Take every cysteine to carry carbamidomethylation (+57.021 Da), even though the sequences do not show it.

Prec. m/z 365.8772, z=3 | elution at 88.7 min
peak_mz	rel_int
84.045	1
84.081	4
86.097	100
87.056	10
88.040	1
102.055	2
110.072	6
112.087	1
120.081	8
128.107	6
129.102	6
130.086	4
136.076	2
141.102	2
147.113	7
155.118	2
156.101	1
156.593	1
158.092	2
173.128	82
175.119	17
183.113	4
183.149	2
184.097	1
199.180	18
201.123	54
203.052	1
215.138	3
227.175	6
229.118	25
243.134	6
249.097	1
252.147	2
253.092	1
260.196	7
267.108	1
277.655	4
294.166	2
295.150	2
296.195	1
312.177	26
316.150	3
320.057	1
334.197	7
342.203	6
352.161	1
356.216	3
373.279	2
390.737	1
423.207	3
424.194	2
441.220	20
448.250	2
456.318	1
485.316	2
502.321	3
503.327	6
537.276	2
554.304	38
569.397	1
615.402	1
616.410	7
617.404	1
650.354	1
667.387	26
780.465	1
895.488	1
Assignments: y1 at 175.119 | y2 at 312.177 | y2^2 at 156.593 | y3 at 441.220 | y4 at 554.304 | y4^2 at 277.655 | y5 at 667.387 | y5^2 at 334.197 | y6 at 780.465 | y6^2 at 390.737 | y7^2 at 448.250 | b2 at 201.123 | b3 at 316.150 | y1-17 at 158.092 | y2-18 at 294.166 | y2-17 at 295.150 | y3-18 at 423.207 | y3-17 at 424.194 | y4-17 at 537.276 | y5-17 at 650.354 | b2-18 at 183.113 | a2 at 173.128 | internal LL-28 at 199.180 | internal LE-28 at 215.138 | internal LL at 227.175 | internal LD at 229.118 | internal LE at 243.134 | internal EH-18 at 249.097 | internal EH at 267.108 | internal LDL at 342.203 | internal LLE at 356.216 | Imm-E-18 at 84.045 | Imm-L/I at 86.097 | Imm-D at 88.040 | Imm-E at 102.055 | Imm-H at 110.072 | Imm-R-17 at 112.087
Peptide candidates:
  SLDLLLEHR (99%)
Precursor error: +1.2 ppm | Explained intensity: 84% | Cleavages seen: 7 of 8 | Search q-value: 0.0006 | Species: Mus musculus | Observed mass: 1094.610 Da | Cleavage: one end was not made by the enzyme

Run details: The sample comes from Mus musculus. Protease for the digest: trypsin. Measured on Q Exactive Plus (HCD).